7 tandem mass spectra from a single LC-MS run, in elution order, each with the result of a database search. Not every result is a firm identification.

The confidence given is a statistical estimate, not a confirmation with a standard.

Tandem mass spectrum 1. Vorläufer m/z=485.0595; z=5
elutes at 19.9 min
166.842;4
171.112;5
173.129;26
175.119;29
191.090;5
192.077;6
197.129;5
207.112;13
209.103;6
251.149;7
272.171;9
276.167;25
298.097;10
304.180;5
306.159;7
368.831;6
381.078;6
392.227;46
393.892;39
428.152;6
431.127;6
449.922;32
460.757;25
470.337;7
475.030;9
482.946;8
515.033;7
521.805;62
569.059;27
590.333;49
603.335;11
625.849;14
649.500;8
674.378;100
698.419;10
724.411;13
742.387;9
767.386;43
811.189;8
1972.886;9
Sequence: FSEC[+57.0215]HLAKVPAHAVITRPETR with an M+2 precursor
Certainty: 90%
Annotation: [(171.112, "internal AV"), (175.119, "y1"), (197.129, "internal VP"), (207.112, "a2"), (209.103, "internal AH"), (251.149, "internal HL"), (276.167, "y2"), (298.097, "internal C[+57.0215]H"), (306.159, "internal PAH"), (393.892, "y10³⁺"), (449.922, "y12³⁺"), (482.946, "y13³⁺"), (521.805, "y9²⁺"), (590.333, "y10²⁺"), (625.849, "y11²⁺"), (674.378, "y12²⁺"), (742.387, "y6-NH3")]

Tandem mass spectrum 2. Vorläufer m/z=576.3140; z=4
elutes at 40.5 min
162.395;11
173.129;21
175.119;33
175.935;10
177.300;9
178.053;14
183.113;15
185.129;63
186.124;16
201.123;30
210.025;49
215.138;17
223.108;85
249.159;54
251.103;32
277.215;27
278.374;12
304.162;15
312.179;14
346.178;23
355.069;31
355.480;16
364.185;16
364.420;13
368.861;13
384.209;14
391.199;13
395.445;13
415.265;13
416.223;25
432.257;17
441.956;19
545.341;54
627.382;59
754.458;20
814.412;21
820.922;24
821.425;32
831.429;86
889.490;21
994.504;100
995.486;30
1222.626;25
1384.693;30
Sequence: AILSYIAGKYNLYGNDLKER with an M+1 precursor
Certainty: 99%
Annotation: [(175.119, "y1"), (185.129, "b2"), (304.162, "y2"), (346.178, "internal LSY-H2O"), (364.185, "internal LSY"), (391.199, "internal YNL"), (416.223, "y7²⁺"), (432.257, "y3"), (545.341, "y4"), (814.412, "y7-NH3"), (820.922, "y14²⁺"), (821.425, "b15²⁺"), (831.429, "y7"), (994.504, "y8"), (1384.693, "y11")]

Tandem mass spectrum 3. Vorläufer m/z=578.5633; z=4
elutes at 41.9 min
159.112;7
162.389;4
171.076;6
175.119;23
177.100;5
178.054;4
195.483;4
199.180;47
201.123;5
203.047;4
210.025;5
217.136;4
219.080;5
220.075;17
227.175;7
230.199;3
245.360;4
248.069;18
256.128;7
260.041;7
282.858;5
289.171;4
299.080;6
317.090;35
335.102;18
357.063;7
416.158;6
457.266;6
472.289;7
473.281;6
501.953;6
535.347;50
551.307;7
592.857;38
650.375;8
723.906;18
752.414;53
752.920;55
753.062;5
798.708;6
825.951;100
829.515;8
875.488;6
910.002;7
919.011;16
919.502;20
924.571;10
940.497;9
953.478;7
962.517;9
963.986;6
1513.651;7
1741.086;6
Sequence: IIC[+57.0215]SSVFGFDDKLTVRPSLR with an M+1 precursor
Certainty: 99%
Annotation: [(175.119, "y1"), (199.180, "a2"), (201.123, "internal TV"), (220.075, "internal C[+57.0215]S-CO"), (227.175, "b2"), (248.069, "internal C[+57.0215]S"), (317.090, "internal C[+57.0215]SS-H2O"), (335.102, "internal C[+57.0215]SS"), (472.289, "y4"), (501.953, "y13³⁺"), (535.347, "y9²⁺"), (592.857, "y10²⁺"), (650.375, "y11²⁺"), (723.906, "y12²⁺"), (752.414, "y13²⁺"), (752.920, "y13²⁺ isotope"), (825.951, "y14²⁺"), (875.488, "y15²⁺"), (910.002, "y16-H2O²⁺"), (919.011, "y16²⁺"), (924.571, "y8-NH3"), (962.517, "y17²⁺")]

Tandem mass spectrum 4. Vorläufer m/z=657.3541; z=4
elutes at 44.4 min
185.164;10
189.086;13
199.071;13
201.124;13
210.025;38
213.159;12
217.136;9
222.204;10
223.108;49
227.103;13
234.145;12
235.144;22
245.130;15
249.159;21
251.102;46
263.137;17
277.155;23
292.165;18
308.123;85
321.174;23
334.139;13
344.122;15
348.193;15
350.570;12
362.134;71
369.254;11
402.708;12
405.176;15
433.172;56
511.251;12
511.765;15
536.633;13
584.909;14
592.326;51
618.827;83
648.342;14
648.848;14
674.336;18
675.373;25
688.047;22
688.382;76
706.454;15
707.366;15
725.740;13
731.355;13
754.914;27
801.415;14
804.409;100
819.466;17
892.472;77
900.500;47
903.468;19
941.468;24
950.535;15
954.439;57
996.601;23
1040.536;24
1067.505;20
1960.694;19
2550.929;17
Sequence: ESYAIYVYKVLKQVHPDTGISSK with an M+1 precursor
Certainty: 99%
Annotation: [(189.086, "a2"), (199.071, "b2-H2O"), (234.145, "y2"), (321.174, "y3"), (348.193, "internal YAI"), (362.134, "b3-H2O"), (402.708, "y8²⁺"), (433.172, "b4-H2O"), (511.251, "internal YAIY"), (511.765, "y10-H2O²⁺"), (592.326, "y6"), (648.848, "y12²⁺"), (688.047, "y18³⁺"), (688.382, "y18³⁺ isotope"), (707.366, "y7"), (725.740, "y19³⁺"), (754.914, "y14²⁺"), (804.409, "y8"), (900.500, "y16²⁺"), (941.468, "y9"), (1040.536, "y10")]

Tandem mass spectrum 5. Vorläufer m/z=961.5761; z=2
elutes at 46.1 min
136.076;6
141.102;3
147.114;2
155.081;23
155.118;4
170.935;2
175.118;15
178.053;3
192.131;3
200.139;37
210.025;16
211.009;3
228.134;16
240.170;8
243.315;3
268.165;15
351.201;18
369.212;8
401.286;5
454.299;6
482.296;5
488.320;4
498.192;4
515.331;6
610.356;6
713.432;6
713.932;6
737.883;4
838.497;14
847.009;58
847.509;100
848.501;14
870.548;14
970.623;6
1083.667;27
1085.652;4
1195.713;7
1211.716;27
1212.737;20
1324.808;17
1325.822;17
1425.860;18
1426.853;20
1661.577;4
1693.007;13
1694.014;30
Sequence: NIPGITLQNVNKLNLLR with an M+2 precursor
Certainty: 99%
Annotation: [(155.081, "internal PG"), (175.118, "y1"), (200.139, "a2"), (228.134, "b2"), (268.165, "internal IPG"), (369.212, "internal PGIT"), (401.286, "y3"), (454.299, "internal LNLL"), (482.296, "internal PGITL"), (515.331, "y4"), (610.356, "internal PGITLQ"), (713.432, "y12²⁺"), (713.932, "y12²⁺ isotope"), (838.497, "y15-NH3²⁺"), (847.009, "y15²⁺"), (847.509, "y15²⁺ isotope"), (870.548, "y7"), (1083.667, "y9"), (1211.716, "y10"), (1324.808, "y11"), (1325.822, "y11 isotope"), (1425.860, "y12"), (1426.853, "y12 isotope"), (1693.007, "y15"), (1694.014, "y15 isotope")]

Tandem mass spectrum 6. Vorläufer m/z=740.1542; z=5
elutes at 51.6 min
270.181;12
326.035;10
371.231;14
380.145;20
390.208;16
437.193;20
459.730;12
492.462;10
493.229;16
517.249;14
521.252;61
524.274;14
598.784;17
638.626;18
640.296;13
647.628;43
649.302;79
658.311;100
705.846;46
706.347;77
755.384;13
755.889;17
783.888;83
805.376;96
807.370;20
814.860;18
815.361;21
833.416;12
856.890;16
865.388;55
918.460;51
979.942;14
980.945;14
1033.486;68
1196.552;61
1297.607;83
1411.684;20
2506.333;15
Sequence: TTKTEVC[+57.0215]SFTKDDDTATGAVGVLTYDLFHMQSR with an M+2 precursor
Certainty: 90%
Annotation: [(270.181, "internal GVL"), (371.231, "internal GVLT"), (380.145, "internal TYD"), (390.208, "y3"), (459.730, "y7²⁺"), (493.229, "internal LTYD"), (517.249, "y8²⁺"), (521.252, "y4"), (598.784, "y9²⁺"), (640.296, "y5-H2O"), (649.302, "y10²⁺"), (658.311, "y5"), (705.846, "y11²⁺"), (706.347, "y11²⁺ isotope"), (755.384, "y12²⁺"), (755.889, "y12²⁺ isotope"), (783.888, "y13²⁺"), (805.376, "y6"), (814.860, "b14²⁺"), (815.361, "b14²⁺ isotope"), (833.416, "y14²⁺"), (865.388, "b15²⁺"), (918.460, "y7"), (979.942, "b18²⁺"), (1033.486, "y8"), (1196.552, "y9"), (1297.607, "y10")]

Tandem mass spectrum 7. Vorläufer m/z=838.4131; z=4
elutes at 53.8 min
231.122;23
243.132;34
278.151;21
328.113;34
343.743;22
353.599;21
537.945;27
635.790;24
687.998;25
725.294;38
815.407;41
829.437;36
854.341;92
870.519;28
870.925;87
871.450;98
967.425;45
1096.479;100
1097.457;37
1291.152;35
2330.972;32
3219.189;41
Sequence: IVKPN[+0.9840]GEKPDEFESGISQALLELEMNSDMK with an M+1 precursor
Certainty: 45%
Other candidates: IVKPNGEKPDEFESGISQALLELEMNSDMK with an M+2 precursor, 10%; something unlisted, 45%
Annotation (first sequence): [(243.132, "internal LE"), (278.151, "y2"), (725.294, "y6"), (854.341, "y7"), (871.450, "b16²⁺"), (967.425, "y8"), (1096.479, "y9")]

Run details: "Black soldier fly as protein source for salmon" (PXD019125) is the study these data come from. Sampled organism(s): Salmo salar. Skin mucus soluble protein (20 µg in PBS, pH 8 with ammonium bicarbonate) digested with trypsin overnight; nanoLC (Ultimate 3000) coupled to Q Exactive LC-MS/MS; MaxQuant label-free (MaxLFQ) quantification against salmon proteome. Conditions of this sample: material: skin mucus; time: 7 weeks of feeding. Proteolysis was carried out with trypsin. MS2 spectra: HCD, acquired on Q Exactive.